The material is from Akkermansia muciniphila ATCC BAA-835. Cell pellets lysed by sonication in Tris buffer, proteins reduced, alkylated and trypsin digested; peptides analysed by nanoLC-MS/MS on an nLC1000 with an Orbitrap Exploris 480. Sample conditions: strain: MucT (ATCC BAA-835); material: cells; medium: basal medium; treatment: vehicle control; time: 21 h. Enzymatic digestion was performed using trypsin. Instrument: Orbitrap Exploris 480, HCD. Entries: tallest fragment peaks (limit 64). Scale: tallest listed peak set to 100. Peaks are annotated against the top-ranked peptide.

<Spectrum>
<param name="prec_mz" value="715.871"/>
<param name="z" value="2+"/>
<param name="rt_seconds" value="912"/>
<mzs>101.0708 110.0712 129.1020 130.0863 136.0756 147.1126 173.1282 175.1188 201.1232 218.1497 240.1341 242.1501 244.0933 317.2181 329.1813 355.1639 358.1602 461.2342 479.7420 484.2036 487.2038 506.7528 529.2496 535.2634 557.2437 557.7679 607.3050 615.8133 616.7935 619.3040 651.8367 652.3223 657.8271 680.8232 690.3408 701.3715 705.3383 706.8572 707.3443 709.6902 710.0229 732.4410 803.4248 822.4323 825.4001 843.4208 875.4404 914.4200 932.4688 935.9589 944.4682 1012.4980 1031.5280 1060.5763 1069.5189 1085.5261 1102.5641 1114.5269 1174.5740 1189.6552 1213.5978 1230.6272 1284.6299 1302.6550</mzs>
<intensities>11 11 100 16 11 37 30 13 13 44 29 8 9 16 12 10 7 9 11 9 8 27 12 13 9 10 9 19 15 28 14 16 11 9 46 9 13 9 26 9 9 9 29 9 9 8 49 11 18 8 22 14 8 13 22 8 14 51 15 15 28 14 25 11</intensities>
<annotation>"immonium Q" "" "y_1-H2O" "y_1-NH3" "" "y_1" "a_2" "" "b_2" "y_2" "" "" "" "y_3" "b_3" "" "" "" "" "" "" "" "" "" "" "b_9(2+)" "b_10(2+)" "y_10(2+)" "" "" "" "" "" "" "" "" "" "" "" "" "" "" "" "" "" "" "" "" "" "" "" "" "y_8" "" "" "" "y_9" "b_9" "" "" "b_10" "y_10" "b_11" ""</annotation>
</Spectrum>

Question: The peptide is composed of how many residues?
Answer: It has 12 residues.

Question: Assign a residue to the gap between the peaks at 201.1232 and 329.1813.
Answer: Peak-to-peak difference 128.0581; matches glutamine (Q), residue mass 128.0586.

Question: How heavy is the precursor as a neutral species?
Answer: Taking the proton mass 1.00728 off the m/z and then multiplying by 2 gives 1429.727 Da.

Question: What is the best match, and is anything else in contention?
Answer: TVQAWREQDVAK
Estimated confidence: 99%
Alternative assignments: none
Probable co-eluting peptide: EKDELEVKNQELASANEAK, 3+, precursor 715.69. Ions: y_4 461.2342, y_6 619.3040, y_7 690.3408, y_8 803.4248, y_9 932.4688, y_11 1174.5740